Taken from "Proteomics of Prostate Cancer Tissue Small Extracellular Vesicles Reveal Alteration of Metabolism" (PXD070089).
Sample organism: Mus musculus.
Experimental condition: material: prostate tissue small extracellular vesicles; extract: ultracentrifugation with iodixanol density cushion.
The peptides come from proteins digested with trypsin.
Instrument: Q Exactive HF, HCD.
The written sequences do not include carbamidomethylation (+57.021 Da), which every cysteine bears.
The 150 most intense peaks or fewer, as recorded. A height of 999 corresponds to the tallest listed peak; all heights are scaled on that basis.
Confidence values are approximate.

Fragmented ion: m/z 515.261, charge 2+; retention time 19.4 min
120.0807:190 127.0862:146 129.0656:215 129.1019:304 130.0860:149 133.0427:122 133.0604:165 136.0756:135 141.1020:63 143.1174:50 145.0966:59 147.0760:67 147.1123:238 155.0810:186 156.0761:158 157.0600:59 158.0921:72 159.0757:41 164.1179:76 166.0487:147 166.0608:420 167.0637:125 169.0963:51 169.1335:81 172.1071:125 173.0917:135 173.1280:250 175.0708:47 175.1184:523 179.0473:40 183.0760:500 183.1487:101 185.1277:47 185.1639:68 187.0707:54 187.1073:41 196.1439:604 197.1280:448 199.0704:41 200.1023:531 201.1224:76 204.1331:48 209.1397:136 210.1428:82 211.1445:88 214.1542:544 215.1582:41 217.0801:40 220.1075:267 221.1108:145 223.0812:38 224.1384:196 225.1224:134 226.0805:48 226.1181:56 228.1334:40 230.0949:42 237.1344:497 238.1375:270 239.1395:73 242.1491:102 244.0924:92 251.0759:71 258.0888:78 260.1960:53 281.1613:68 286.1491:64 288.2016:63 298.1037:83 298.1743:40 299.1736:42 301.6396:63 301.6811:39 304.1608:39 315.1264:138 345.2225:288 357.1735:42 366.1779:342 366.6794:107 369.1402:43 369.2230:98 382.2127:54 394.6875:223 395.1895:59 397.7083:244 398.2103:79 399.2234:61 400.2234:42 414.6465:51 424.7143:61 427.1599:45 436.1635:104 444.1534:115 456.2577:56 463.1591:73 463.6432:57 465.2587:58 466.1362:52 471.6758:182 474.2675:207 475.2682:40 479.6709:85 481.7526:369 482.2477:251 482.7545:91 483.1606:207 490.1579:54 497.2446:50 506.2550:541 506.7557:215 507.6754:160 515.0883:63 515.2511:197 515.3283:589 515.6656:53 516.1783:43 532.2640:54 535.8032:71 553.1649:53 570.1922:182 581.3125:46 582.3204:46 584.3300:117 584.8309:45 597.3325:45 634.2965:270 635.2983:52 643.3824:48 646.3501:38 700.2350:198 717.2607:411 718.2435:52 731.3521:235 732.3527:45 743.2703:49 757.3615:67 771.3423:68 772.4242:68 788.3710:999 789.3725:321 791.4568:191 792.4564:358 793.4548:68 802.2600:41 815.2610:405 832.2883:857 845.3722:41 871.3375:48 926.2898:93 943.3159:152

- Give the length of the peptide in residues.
  9 residues long.

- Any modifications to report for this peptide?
  No, nothing to report.

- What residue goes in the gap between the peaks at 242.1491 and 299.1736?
  The spacing comes out at 57.0245. That corresponds to glycine (G), residue mass 57.0215.

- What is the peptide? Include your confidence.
  #1 QIGPCEGIR	secure

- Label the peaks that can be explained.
  immonium C(cam) 133.0427, y1-NH3 158.0921, y1 175.1184, a2 214.1542, a2 iso1 215.1582, b2-H2O 224.1384, b2-NH3 225.1224, b2 242.1491, b3-H2O 281.1613, y2 288.2016, b3 299.1736, y3 345.2225, y6-H2O++ 357.1735, y6++ 366.1779, y6++ iso1 366.6794, y7++ 394.6875, y7++ iso1 395.1895, internal GPCE 444.1534, y4-H2O 456.2577, y4 474.2675, y4 iso1 475.2682, p-H2O++ 506.2550, p-H2O++ iso1 506.7557, y5 634.2965, y5 iso1 635.2983, y6 731.3521, y6 iso1 732.3527, y7-NH3 771.3423, y7 788.3710, y7 iso1 789.3725

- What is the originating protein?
  Glutamine synthetase (Glul, P15105), residues 205 to 213.

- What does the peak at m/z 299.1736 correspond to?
  What appears at m/z 299.1736 is b3, namely the first 3 residues (QIG), charge 1+.

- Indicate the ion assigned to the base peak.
  The peak at m/z 788.3710 is y7: the last 7 residues (GPCEGIR), charge 1+.